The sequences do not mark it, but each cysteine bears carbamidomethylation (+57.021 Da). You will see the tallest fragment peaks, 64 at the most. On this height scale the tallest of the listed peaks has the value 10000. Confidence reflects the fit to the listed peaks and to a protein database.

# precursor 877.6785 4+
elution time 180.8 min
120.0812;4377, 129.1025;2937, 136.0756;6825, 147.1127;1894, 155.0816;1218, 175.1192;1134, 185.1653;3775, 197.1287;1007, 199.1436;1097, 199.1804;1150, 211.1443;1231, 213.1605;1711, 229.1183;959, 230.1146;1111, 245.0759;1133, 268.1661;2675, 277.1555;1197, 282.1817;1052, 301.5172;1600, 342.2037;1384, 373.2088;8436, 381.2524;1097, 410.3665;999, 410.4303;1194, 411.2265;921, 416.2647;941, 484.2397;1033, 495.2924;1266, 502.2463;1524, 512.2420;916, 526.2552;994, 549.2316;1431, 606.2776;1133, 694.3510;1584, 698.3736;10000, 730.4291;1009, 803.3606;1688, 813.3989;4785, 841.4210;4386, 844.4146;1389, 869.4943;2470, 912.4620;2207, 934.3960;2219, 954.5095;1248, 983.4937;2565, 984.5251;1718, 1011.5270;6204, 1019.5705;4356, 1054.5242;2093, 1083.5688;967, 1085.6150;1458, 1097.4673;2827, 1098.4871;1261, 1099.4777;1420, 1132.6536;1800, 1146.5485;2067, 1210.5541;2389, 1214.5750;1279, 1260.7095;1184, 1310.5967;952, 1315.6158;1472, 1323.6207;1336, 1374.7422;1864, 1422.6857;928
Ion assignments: 147.11 [y1 +K], 373.21 [y3 +PE], 502.25 [y4 +E], 698.37 [y6 +PV], 813.40 [y7 +D], 912.46 [y8 +V], 983.49 [y9 +A], 1054.52 [y10 +A], 1214.58 [y11 +C], 1315.62 [y12 +T], 213.16 [b2 +LV], 381.25 [b4 +PA], 1146.55 [b10], 1422.69 [b12 +YL], 129.10 [y1-H2O], 484.24 [y4-H2O], 185.17 [a2], 268.17 [VPA internal], 282.18 [PAL internal], 342.20 [LID internal], 411.23 [PALE internal], 136.08 [immonium Y]
Interpretation: LVPALEDNYMYLLIDEATQTCAAVDPVEPEK, probability 0.90
PTMs: only the fixed ones | Chemical formula: C155H243N35O53S2 | Monoisotopic mass: 3506.6837 Da | Mass error: +0.3 ppm | Intensity explained: 47% | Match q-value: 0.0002 | Measured neutral mass: 3506.685 Da | Residues the ladder does not order: L1-V2, P3-A4, L5-M10, Y11-L12, L13-Q19, P26-V27, P29-E30

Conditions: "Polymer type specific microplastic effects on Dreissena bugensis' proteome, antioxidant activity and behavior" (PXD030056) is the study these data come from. Sample source (organism): Dreissena rostriformis bugensis. Sample conditions: material: digestive gland. Enzymatic digestion was performed using trypsin. Note that the instrument was Q Exactive HF-X.